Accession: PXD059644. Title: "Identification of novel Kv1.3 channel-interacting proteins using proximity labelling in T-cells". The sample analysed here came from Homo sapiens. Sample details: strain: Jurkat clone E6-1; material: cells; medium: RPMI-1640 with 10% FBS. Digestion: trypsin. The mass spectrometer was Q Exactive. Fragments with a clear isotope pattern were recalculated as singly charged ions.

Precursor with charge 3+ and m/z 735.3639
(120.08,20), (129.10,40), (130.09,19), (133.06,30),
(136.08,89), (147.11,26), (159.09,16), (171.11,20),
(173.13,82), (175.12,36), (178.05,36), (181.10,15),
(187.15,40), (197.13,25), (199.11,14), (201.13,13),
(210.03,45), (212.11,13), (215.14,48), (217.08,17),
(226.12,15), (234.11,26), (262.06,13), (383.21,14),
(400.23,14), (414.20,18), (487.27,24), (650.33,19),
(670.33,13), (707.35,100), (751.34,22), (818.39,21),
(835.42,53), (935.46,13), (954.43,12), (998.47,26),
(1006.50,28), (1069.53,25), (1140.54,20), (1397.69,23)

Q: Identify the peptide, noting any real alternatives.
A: SIPTSPSHGSIAAYQGYSPQR
Assignment confidence: 99%

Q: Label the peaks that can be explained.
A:
y(6)	707.35
imm Y	136.08
a(2)	173.13
y(7)	835.42
y(1)	175.12
b(20)-H2O++	1006.50
y(8)	998.47
y(9)	1069.53
y(4)	487.27
y(13)	1397.69
y(7)-NH3	818.39
y(10)	1140.54
int PT-CO	171.11
y(5)	650.33
int PT-H2O	181.10
int PQ	226.12
int PT	199.11
y(3)-NH3	383.21
y(3)	400.23
b(2)	201.13

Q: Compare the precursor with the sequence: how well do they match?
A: Calculated m/z 735.3625 implies an error of +1.8 ppm.

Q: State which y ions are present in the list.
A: y1, y3, y4, y5, y6, y7, y8, y9, y10 and y13.

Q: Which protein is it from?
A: Pleckstrin homology domain-containing family A member 5 (PLEKHA5, Q9HAU0), residues 540 to 560.